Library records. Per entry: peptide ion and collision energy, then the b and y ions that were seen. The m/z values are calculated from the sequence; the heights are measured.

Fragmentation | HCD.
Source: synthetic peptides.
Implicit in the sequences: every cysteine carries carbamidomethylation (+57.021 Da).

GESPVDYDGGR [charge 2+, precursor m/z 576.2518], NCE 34
175.119 0.134 "y1"
187.071 0.309 "b2"
232.140 0.008 "y2"
274.103 0.067 "b3"
284.130 0.021 "y5(2+)"
289.162 0.378 "y3"
371.156 0.027 "b4"
391.177 0.005 "y7(2+)"
404.189 0.128 "y4"
439.704 0.417 "y8(2+)"
470.225 0.006 "b5"
483.220 0.066 "y9(2+)"
567.252 0.408 "y5"
682.279 1.000 "y6"
781.348 0.502 "y7"
878.400 0.518 "y8"
965.432 0.195 "y9"

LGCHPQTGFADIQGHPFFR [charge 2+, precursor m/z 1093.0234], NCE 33
175.119 0.324 "y1"
331.143 0.257 "b3"
468.202 0.631 "b4"
566.309 0.719 "y4"
859.426 0.206 "y15(2+)"
1001.532 0.590 "y8"
1187.596 0.188 "y10"
1334.664 0.203 "y11"
1391.686 0.211 "y12"
1492.733 0.469 "y13"
1620.792 0.227 "y14"
1717.844 1.000 "y15"

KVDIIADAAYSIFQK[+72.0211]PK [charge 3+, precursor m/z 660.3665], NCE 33
147.113 0.077 "y1"
244.166 0.329 "y2"
320.705 0.029 "b6(2+)"
343.198 0.071 "b3"
360.208 0.033 "y5(2+)"
378.219 0.055 "b7(2+)"
413.737 0.035 "b8(2+)"
416.750 0.019 "y6(2+)"
444.282 0.392 "y3"
449.256 0.041 "b9(2+)"
456.282 0.117 "b4"
569.366 0.158 "b5"
572.340 0.261 "y4"
574.303 0.024 "b11(2+)"
640.403 0.106 "b6"
670.348 0.053 "y11(2+)"
719.409 1.000 "y5"
755.430 0.383 "b7"
826.467 0.427 "b8"
832.493 0.345 "y6"
876.464 0.346 "y15(2+)"
897.504 0.748 "b9"
919.525 0.652 "y7"
1060.567 0.676 "b10"
1082.588 0.222 "y8"
1147.599 0.111 "b11"
1153.625 0.032 "y9"
1260.683 0.018 "b12"

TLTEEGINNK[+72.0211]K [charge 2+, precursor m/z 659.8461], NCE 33
147.113 1.000 "y1"
215.139 0.293 "b2"
347.229 0.292 "y2"
461.272 0.132 "y3"
575.315 0.349 "y4"
688.399 0.169 "y5"
1003.505 0.367 "y8"

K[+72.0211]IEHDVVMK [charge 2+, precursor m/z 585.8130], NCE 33
147.113 1.000 "y1"
278.153 0.607 "y2"
314.207 0.260 "b2"
348.172 0.212 "b5(2+)"
377.222 0.165 "y3"
397.706 0.177 "b6(2+)"
443.250 0.170 "b3"
476.290 0.124 "y4"
591.317 0.134 "y5"
695.336 0.625 "b5"
728.376 0.264 "y6"
794.404 0.577 "b6"
857.419 0.663 "y7"
893.473 0.861 "b7"
970.503 0.161 "y8"
1024.513 0.183 "b8"

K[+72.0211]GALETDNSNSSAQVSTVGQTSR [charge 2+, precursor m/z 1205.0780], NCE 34
175.119 0.144 "y1"
258.145 0.218 "b2"
262.151 0.059 "y2"
329.182 1.000 "b3"
363.199 0.158 "y3"
442.266 0.128 "b4"
491.257 0.068 "y4"
548.279 0.537 "y5"
571.309 0.089 "b5"
647.347 0.254 "y6"
748.395 0.209 "y7"
835.427 0.647 "y8"
934.495 0.288 "y9"
1062.554 0.144 "y10"
1133.591 0.149 "y11"
1220.623 0.146 "y12"
1307.655 0.142 "y13"
1421.698 0.084 "y14"
1508.730 0.105 "y15"
1622.773 0.070 "y16"

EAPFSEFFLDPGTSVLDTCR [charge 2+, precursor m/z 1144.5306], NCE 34
175.119 0.044 "y1"
201.087 0.024 "b2"
298.140 0.013 "b3"
335.150 0.020 "y2"
436.197 0.186 "y3"
445.208 0.006 "b4"
532.240 0.007 "b5"
551.224 0.034 "y4"
661.283 0.013 "b6"
664.308 0.030 "y5"
763.377 0.014 "y6"
808.351 0.015 "b7"
850.409 0.045 "y7"
951.456 0.021 "y8"
955.420 0.008 "b8"
1008.478 0.033 "y9"
1105.531 1.000 "y10"
1220.558 0.108 "y11"
1333.642 0.082 "y12"
1480.710 0.078 "y13"
1627.778 0.041 "y14"
1756.821 0.012 "y15"
1843.853 0.014 "y16"

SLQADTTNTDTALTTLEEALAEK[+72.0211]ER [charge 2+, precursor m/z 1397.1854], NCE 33
175.119 0.288 "y1"
329.182 0.275 "b3"
504.278 0.298 "y3"
616.294 0.251 "b6"
633.320 0.257 "y4"
704.357 0.577 "y5"
817.441 0.322 "y6"
888.479 0.476 "y7"
1017.521 0.601 "y8"
1146.564 0.754 "y9"
1259.648 0.430 "y10"
1360.695 0.557 "y11"
1461.743 1.000 "y12"
1574.827 0.598 "y13"
1645.864 0.280 "y14"
1962.987 0.230 "y17"

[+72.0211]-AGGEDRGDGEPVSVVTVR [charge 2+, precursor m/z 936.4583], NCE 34
175.119 0.681 "y1"
201.087 0.094 "b2"
258.108 0.160 "b3"
274.187 0.085 "y2"
375.235 0.088 "y3"
474.303 0.114 "y4"
508.699 0.048 "b10(2+)"
606.760 0.050 "b12(2+)"
658.279 0.149 "b6"
660.404 0.112 "y6"
685.873 0.625 "y13(2+)"
743.386 0.370 "y14(2+)"
830.328 0.954 "b8"
856.525 0.675 "y8"
887.349 0.061 "b9"
985.568 0.072 "y9"
1016.392 0.932 "b10"
1042.589 1.000 "y10"
1212.513 0.158 "b12"
1214.638 0.330 "y12"
1299.545 0.146 "b13"
1398.613 0.181 "b14"
1497.682 0.115 "b15"
1598.729 0.071 "b16"
1697.798 0.104 "b17"

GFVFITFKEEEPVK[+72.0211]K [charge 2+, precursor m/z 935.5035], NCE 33
147.113 0.134 "y1"
205.097 0.537 "b2"
304.166 1.000 "b3"
347.229 0.732 "y2"
446.297 0.045 "y3"
451.234 0.281 "b4"
529.790 0.042 "y8(2+)"
543.350 0.678 "y4"
564.318 0.042 "b5"
603.324 0.035 "y9(2+)"
653.848 0.056 "y10(2+)"
665.366 0.044 "b6"
672.393 0.088 "y5"
710.390 0.040 "y11(2+)"
783.924 0.055 "y12(2+)"
801.435 0.117 "y6"
812.434 0.024 "b7"
930.478 0.180 "y7"
1058.573 0.268 "y8"
1069.572 0.051 "b9"
1198.614 0.084 "b10"
1205.641 0.206 "y9"
1306.689 0.423 "y10"
1327.657 0.139 "b11"
1419.773 0.135 "y11"
1424.710 0.017 "b12"
1523.778 0.047 "b13"
1566.841 0.103 "y12"

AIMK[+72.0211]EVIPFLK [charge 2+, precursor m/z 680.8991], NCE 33
147.113 0.168 "y1"
185.128 0.267 "b2"
260.197 0.147 "y2"
316.169 0.031 "b3"
407.265 0.058 "y3"
504.318 1.000 "y4"
516.285 0.036 "b4"
523.318 0.074 "y8(2+)"
588.839 0.069 "y9(2+)"
617.402 0.138 "y5"
645.328 0.039 "b5"
716.471 0.141 "y6"
744.396 0.070 "b6"
845.513 0.361 "y7"
857.480 0.023 "b7"
1045.629 0.221 "y8"
1176.670 0.163 "y9"

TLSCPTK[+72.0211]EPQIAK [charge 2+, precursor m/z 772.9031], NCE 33
147.113 0.314 "y1"
215.139 0.525 "b2"
218.150 0.194 "y2"
302.171 0.180 "b3"
331.234 0.120 "y3"
542.306 0.626 "y9(2+)"
556.345 0.731 "y5"
685.388 0.231 "y6"
885.504 0.114 "y7"
986.552 0.136 "y8"
1083.604 1.000 "y9"

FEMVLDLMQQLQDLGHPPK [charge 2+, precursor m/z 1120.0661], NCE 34
147.113 0.229 "y1"
244.166 0.298 "y2"
277.118 0.954 "b2"
341.218 1.000 "y3"
408.159 0.490 "b3"
507.227 0.180 "b4"
535.299 0.101 "y5"
620.311 0.095 "b5"
735.338 0.122 "b6"
1004.552 0.208 "y9"
1132.611 0.129 "y10"
1260.670 0.153 "y11"
1391.710 0.255 "y12"

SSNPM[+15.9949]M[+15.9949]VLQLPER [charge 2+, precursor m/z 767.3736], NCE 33
175.071 0.039 "b2"
175.119 0.290 "y1"
289.114 0.018 "b3"
304.162 0.024 "y2"
386.167 0.028 "b4"
401.214 0.908 "y3"
501.276 0.020 "y8(2+)"
514.298 0.451 "y4"
533.202 0.038 "b5"
574.794 0.065 "y9(2+)"
623.320 1.000 "y10(2+)"
642.357 0.470 "y5"
680.238 0.025 "b6"
680.342 0.023 "y11(2+)"
755.441 0.766 "y6"
779.306 0.057 "b7"
854.509 0.413 "y7"
1001.545 0.417 "y8"
1148.580 0.089 "y9"
1245.633 0.132 "y10"